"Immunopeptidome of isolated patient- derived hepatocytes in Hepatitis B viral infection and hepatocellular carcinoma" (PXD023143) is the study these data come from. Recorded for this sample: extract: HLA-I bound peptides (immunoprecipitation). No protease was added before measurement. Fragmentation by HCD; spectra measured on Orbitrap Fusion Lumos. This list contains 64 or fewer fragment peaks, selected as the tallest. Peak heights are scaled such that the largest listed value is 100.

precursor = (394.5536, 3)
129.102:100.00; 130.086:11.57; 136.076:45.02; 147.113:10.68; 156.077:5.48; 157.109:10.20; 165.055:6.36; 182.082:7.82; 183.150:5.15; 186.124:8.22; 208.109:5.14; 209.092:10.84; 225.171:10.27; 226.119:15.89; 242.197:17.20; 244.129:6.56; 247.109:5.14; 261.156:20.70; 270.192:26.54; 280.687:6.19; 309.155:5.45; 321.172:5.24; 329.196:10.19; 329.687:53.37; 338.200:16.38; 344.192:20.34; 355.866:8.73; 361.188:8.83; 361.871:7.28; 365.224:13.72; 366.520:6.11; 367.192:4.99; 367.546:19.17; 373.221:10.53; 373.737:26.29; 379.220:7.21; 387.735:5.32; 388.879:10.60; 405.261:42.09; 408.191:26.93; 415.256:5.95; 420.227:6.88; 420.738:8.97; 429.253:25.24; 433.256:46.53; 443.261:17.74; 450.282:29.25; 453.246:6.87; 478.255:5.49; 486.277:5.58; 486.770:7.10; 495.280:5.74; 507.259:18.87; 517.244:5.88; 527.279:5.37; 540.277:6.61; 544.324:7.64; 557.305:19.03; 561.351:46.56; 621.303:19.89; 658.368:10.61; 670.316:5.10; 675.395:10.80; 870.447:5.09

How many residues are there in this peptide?
Peptide length = 9 residues.

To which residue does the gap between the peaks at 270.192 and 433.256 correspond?
The residue mass of tyrosine (Y) is 163.063, which matches the gap of 163.064.

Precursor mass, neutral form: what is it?
(m/z − 1.00728) × 3 = 1180.639 Da.

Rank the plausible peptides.
RIYKNVM[Oxidation]NK [almost certain]

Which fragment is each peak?
147.113,y1
261.156,y2
408.191,y3
507.259,y4
621.303,y5
270.192,b2
433.256,b3
561.351,b4
675.395,b5
338.200,b5++
387.735,b6++
129.102,y1-H2O
130.086,y1-NH3
244.129,y2-NH3
344.192,y3-CH4SO
443.261,y4-CH4SO
557.305,y5-CH4SO
544.324,b4-NH3
658.368,b5-NH3
329.196,b5-H2O++
329.687,b5-NH3++
379.220,b6-NH3++
242.197,a2
405.261,a3
373.221,parent-CH4SO+++
388.879,parent-NH3+++
247.109,int VM[Oxidation]
136.076,imm. Y